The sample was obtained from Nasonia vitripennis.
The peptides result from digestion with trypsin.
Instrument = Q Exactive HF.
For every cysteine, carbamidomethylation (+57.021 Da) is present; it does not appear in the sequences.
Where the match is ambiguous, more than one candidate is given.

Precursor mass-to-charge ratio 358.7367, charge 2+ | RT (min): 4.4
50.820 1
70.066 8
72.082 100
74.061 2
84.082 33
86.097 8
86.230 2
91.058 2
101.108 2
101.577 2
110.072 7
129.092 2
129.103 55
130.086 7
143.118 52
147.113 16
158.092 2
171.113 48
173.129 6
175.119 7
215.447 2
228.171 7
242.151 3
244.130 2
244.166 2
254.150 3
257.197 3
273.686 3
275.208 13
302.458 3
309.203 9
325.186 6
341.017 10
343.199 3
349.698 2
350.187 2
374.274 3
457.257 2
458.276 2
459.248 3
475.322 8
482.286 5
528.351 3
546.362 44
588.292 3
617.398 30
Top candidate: VAATVKK
Confidence: very high
Chemical formula: C32H61N9O9; Theoretical neutral mass: 715.4592 Da; Measured neutral mass: 715.459 Da; Order taken from the database: none
Assigned peaks: 72.082 immonium V | 74.061 immonium T | 84.082 immonium K-NH3 | 101.108 immonium K | 129.103 y1-H2O | 130.086 y1-NH3 | 143.118 a2 | 147.113 y1 | 171.113 b2 | 228.171 internal VK | 242.151 b3 | 244.130 internal AAT | 257.197 y2-H2O | 273.686 y5 2+ | 275.208 y2 | 309.203 y6 2+ | 325.186 b4-H2O | 343.199 b4 | 374.274 y3 | 475.322 y4 | 528.351 y5-H2O | 546.362 y5 | 617.398 y6